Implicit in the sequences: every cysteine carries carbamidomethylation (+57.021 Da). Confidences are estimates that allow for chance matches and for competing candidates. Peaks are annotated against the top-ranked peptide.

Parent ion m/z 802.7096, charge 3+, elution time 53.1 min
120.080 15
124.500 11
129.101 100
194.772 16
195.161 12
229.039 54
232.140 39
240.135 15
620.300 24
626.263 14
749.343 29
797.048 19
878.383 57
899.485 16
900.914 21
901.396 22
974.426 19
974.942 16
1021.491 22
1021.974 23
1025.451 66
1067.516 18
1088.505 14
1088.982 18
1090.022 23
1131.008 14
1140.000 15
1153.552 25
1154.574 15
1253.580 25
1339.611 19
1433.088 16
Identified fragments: 232.140 = y2; 620.300 = y6; 749.343 = y7; 878.383 = y8; 1025.451 = y9; 1153.552 = y10; 1339.611 = y12; 900.914 = y16++; 1067.516 = b9; 1253.580 = b11; 1131.008 = y20-NH3++; 1021.974 = b18-NH3++; 120.080 = imm(F)
Best match: KTTQFSCTLGEKFEETTADGR, probability 99%
Molecular formula: C101H160N28O38S
Theoretical neutral mass: 2405.1169 Da
Share of listed intensity explained: 46%
Organism: Homo sapiens
Residues the ladder does not order: K1-F5, S6-L9, G10-E11, T16-D19, G20-R21

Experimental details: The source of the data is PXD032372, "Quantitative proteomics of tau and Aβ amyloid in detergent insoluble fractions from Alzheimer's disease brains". The sample is from Homo sapiens. The protease used was Lys-N. Tandem mass spectra were obtained on Orbitrap Eclipse by means of HCD fragmentation.